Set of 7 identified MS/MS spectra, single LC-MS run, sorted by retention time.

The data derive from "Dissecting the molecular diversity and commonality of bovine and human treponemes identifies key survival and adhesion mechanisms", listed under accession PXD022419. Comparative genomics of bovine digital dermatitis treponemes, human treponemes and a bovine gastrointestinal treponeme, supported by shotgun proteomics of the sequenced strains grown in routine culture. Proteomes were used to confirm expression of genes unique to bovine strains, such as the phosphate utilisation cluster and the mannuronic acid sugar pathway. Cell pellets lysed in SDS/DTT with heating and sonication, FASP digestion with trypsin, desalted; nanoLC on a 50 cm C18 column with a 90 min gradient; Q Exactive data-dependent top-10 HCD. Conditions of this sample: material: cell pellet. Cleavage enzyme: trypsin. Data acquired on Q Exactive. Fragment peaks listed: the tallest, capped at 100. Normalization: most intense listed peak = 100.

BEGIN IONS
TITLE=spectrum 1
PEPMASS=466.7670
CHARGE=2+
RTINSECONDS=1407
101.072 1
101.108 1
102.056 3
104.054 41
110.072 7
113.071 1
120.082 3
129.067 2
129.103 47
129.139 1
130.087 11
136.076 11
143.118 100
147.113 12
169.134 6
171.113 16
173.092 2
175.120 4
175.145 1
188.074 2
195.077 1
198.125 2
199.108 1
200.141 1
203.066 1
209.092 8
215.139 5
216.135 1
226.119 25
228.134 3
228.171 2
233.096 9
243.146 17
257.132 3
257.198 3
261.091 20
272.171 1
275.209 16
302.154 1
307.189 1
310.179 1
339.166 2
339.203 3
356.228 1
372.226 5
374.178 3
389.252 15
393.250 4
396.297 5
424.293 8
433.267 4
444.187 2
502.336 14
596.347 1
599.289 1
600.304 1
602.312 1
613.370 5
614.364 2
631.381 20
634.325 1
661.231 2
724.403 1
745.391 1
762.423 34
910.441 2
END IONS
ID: GLMEINKK
Reliability: firm, 99%
Elemental formula: C40H73N11O12S
Backbone bonds with an ion: 6 of 7
Stretches of unproven order: G1-L2
Ions assigned:
ion	m/z
y1 +K	147.11
y2 +K	275.21
y3 +N	389.25
y4 +I	502.34
y5 +E	631.38
y6 +M	762.42
b2 +GL	171.11
b3 +M	302.15
y1-H2O	129.10
y1-NH3	130.09
y2-H2O	257.20
y3-NH3	372.23
y5-H2O	613.37
y5-H2O++	307.19
y6-NH3	745.39
a2	143.12
internal IN-CO	200.14
internal IN	228.13
internal ME-CO	233.10
internal NK	243.15
internal ME	261.09
internal INK	356.23
internal LME	374.18
imm K	101.11
imm E	102.06
imm M	104.05

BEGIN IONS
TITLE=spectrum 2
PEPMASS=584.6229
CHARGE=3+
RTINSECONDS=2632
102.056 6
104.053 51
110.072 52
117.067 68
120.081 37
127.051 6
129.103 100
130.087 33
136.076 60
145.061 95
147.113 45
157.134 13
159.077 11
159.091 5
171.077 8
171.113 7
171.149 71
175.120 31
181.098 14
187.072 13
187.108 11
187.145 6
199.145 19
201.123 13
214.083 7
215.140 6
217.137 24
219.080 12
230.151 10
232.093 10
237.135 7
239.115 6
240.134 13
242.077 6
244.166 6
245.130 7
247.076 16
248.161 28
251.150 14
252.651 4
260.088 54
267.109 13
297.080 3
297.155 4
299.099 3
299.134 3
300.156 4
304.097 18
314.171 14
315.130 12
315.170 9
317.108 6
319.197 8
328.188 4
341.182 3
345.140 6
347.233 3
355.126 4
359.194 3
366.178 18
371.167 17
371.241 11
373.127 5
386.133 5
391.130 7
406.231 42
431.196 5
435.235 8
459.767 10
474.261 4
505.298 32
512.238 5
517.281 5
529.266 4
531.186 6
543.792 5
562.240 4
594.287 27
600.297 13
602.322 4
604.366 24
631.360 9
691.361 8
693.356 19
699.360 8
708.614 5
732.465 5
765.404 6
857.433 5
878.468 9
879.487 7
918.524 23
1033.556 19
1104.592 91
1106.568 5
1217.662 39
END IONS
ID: SGSGDMLADGEKVVSATK
Reliability: firm, 99%
Elemental formula: C71H122N20O29S
Backbone bonds with an ion: 12 of 17
Stretches of unproven order: S1-G2, G4-L7, G10-E11
Ions assigned:
ion	m/z
y1 +K	147.11
y2 +T	248.16
y3 +A	319.20
y4 +S	406.23
y5 +V	505.30
y6 +V	604.37
y7 +K	732.47
y9 +GE	918.52
y9++	459.77
y10 +D	1033.56
y10++	517.28
y11 +A	1104.59
b2 +SG	145.06
b3 +S	232.09
y1-H2O	129.10
y1-NH3	130.09
y2-H2O	230.15
y11-H2O++	543.79
b2-H2O	127.05
b3-H2O	214.08
b5-H2O	386.13
a2	117.07
internal SA	159.08
internal VV-CO	171.15
internal AD	187.07
internal VS	187.11
internal VV	199.15
internal ML-CO	217.14
internal DM-CO	219.08
internal SGD-H2O	242.08
internal ML	245.13
internal DM	247.08
internal SGD	260.09
internal LAD	300.16
internal GDM	304.10
internal GSGD	317.11
internal VSAT	359.19
internal SGDM	391.13
internal DMLA	431.20
imm E	102.06
imm M	104.05

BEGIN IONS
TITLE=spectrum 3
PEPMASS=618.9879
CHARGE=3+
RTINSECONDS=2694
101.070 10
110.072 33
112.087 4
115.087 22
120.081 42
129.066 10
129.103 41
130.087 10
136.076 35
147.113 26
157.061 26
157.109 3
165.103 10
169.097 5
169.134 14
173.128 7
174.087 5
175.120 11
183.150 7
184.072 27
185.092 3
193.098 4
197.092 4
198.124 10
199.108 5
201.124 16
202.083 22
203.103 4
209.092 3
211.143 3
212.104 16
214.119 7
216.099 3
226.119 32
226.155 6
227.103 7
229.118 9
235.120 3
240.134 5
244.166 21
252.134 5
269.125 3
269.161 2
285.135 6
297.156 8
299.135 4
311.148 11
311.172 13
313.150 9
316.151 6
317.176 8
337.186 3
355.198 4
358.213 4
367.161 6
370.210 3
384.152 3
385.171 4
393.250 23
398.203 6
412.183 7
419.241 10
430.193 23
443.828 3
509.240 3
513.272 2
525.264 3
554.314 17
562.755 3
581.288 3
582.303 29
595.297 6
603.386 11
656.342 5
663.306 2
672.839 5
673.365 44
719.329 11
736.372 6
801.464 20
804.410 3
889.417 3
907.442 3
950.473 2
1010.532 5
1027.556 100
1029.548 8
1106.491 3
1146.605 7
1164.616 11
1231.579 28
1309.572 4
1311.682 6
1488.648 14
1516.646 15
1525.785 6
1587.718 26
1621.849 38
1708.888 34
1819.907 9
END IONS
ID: RVYYPGNDGTEPIFVK
Reliability: good, 90%
Elemental formula: C86H127N21O25
Backbone bonds with an ion: 6 of 15
Stretches of unproven order: R1-Y3, P5-G6, N7-E11, P12-I13, F14-V15
Ions assigned:
ion	m/z
y1 +K	147.11
y3 +FV	393.25
y5 +PI	603.39
b3 +RVY	419.24
b4 +Y	582.30
b6 +PG	736.37
y1-H2O	129.10
y1-NH3	130.09
b10-NH3	1106.49
imm R-NH3	112.09
imm F	120.08
imm Y	136.08

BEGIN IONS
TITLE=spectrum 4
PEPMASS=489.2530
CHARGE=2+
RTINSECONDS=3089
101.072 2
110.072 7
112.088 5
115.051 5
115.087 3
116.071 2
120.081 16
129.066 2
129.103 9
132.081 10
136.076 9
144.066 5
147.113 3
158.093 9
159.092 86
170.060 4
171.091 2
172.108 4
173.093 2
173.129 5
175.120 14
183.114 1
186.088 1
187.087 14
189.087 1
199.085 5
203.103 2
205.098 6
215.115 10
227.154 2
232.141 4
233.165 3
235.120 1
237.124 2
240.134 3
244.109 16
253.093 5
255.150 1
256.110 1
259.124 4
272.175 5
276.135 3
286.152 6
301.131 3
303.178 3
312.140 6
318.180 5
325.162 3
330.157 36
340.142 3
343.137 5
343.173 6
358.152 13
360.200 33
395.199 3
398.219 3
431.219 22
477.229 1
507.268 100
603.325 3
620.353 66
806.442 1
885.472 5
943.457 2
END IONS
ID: GGGWIFGAGR
Reliability: firm, 99%
Elemental formula: C45H64N14O11
Backbone bonds with an ion: 7 of 9
Stretches of unproven order: G3-W4
Ions assigned:
ion	m/z
y1 +R	175.12
y2 +G	232.14
y3 +A	303.18
y4 +G	360.20
y5 +F	507.27
y6 +I	620.35
b2 +GG	115.05
b4 +GW	358.15
y1-NH3	158.09
y2-NH3	215.12
y3-NH3	286.15
y4-NH3	343.17
y6-NH3	603.33
b4-H2O	340.14
a4	330.16
internal GA-CO	101.07
internal GA	129.07
internal GAG	186.09
internal FG	205.10
internal GW	244.11
internal FGA	276.14
internal GGW	301.13
internal IFG	318.18
imm R-NH3	112.09
imm F	120.08
imm W	159.09

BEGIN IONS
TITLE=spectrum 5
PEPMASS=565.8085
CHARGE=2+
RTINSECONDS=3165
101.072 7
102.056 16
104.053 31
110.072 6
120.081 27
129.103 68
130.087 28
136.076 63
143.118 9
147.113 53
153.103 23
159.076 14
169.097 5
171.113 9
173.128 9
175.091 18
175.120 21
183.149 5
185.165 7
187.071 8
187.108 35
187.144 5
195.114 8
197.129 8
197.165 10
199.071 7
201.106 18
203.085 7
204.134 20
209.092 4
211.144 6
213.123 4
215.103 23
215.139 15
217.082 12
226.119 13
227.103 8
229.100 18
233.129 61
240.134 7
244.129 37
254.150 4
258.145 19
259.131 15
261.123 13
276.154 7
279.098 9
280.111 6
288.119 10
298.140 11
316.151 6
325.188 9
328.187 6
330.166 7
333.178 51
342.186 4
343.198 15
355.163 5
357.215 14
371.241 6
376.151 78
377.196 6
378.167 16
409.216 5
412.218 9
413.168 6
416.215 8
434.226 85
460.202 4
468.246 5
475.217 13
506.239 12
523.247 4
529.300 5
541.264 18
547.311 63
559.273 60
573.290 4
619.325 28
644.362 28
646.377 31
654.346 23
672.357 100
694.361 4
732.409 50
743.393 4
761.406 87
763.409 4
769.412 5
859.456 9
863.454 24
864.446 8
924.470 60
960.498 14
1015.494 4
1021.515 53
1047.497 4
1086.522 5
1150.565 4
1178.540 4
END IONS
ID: VAPMLIEMAR
Reliability: good, 90%
Elemental formula: C49H87N13O13S2
Backbone bonds with an ion: 7 of 9
Stretches of unproven order: V1-A2, M8-A9
Ions assigned:
ion	m/z
y1 +R	175.12
y3 +MA	377.20
y4 +E	506.24
y5 +I	619.33
y6 +L	732.41
y7 +M	863.45
y8 +P	960.50
b2 +VA	171.11
b2-H2O	153.10
a2	143.12
imm E	102.06
imm M	104.05
Likely interfering peptide: KDVSELPYDVLTGEK, 3+, precursor 564.96. Ions: y1 147.11, b2 244.13, y2 276.15, y3 333.18, b3 343.20, y4 434.23, y5 547.31, b5 559.27, y6 646.38, b6 672.36, y7 761.41, b7 769.41, y8 924.47, y9 1021.52, b9 1047.50

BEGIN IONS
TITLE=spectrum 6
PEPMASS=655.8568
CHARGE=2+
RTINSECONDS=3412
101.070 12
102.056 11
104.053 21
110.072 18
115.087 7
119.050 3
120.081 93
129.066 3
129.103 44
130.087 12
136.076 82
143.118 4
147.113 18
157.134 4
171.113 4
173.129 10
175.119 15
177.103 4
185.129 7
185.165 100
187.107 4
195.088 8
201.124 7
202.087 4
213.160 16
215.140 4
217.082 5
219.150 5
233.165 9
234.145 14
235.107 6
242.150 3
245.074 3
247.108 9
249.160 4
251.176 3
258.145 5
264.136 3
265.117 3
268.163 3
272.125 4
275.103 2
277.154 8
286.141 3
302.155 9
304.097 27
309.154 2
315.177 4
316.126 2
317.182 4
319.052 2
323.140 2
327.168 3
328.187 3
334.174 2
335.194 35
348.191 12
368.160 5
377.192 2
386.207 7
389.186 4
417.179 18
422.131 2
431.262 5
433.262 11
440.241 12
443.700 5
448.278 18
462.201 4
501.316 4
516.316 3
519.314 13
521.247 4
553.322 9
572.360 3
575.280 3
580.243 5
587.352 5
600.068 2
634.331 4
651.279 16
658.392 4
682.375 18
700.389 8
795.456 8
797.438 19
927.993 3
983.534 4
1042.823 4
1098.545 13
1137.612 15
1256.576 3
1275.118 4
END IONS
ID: IVDGMLYAITSK
Reliability: firm, 99%
Elemental formula: C59H99N13O18S
Backbone bonds with an ion: 9 of 11
Stretches of unproven order: I1-V2, G4-M5
Ions assigned:
ion	m/z
y1 +K	147.11
y2 +S	234.15
y3 +T	335.19
y4 +I	448.28
y5 +A	519.31
y6 +Y	682.38
y7 +L	795.46
y9 +GM	983.53
y10 +D	1098.55
b2 +IV	213.16
b3 +D	328.19
y1-H2O	129.10
y1-NH3	130.09
y3-H2O	317.18
a2	185.17
internal VDG	272.13
internal GML	302.16
internal DGM	304.10
internal LYA	348.19
internal DGML	417.18
imm M	104.05
imm Y	136.08

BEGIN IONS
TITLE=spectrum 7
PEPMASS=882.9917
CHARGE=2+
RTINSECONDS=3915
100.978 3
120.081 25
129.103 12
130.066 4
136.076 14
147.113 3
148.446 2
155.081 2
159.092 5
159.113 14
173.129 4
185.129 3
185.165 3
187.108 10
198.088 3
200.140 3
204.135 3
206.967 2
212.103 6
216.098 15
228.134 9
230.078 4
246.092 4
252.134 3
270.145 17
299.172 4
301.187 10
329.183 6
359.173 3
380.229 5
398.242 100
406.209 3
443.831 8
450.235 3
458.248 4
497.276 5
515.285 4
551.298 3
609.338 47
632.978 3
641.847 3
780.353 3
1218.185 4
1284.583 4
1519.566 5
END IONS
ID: SVTNLAVMNLIPNPPGK
Reliability: good, 90%
Elemental formula: C78H133N21O23S
Backbone bonds with an ion: 7 of 16
Stretches of unproven order: S1-V2, T3-L5, A6-I11, P12-N13
Ions assigned:
ion	m/z
y1 +K	147.11
y2 +G	204.14
y3 +P	301.19
y4 +P	398.24
y6 +PN	609.34
b2 +SV	187.11
b5 +TNL	515.29
y1-H2O	129.10
y4-H2O	380.23
b3-H2O	270.15
b5-H2O	497.28
a2	159.11
internal PG	155.08
internal LA	185.13
internal TN-H2O	198.09
internal NL-CO	200.14
internal PN	212.10
internal TN	216.10
internal NL	228.13
internal MN	246.09
internal PPG	252.13
internal NLA	299.17
internal TNL	329.18
internal MNL	359.17
internal PNPP	406.21